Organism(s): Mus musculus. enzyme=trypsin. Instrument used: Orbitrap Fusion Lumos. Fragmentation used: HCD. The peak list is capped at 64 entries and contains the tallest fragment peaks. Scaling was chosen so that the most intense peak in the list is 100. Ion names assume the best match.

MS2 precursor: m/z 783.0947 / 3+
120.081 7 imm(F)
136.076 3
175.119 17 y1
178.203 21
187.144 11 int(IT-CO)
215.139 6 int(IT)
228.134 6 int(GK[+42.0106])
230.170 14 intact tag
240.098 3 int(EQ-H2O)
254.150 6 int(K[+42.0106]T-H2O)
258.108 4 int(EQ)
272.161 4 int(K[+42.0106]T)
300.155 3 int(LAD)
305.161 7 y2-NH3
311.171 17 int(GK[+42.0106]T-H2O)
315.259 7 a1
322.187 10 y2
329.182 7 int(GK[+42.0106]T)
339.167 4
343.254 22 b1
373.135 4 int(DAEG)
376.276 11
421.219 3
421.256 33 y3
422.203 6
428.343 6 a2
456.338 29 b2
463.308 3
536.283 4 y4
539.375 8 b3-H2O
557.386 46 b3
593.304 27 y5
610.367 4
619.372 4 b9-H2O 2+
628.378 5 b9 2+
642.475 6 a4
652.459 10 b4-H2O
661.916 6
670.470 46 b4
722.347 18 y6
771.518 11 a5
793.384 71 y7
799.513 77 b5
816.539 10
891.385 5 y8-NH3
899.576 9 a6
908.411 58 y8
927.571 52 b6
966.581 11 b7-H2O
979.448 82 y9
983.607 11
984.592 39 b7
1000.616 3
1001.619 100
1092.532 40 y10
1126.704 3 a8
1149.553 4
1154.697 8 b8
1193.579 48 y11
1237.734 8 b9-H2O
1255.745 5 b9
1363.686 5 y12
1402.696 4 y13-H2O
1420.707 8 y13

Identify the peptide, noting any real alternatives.
[+229.1629]-LITLEQGK[+42.0106]TLADAEGDVFR
Conf.: 90%
Alternatives: n/a

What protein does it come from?
Methylmalonate-semialdehyde/malonate-semialdehyde dehydrogenase [acylating], mitochondrial (Aldh6a1, Q9EQ20), residues 122 to 140.

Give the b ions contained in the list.
b1, b2, b3, b4, b5, b6, b7, b8 and b9.

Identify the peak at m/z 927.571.
The identity of the m/z 927.571 peak is b6: the first 6 residues (LITLEQ), charge 1+.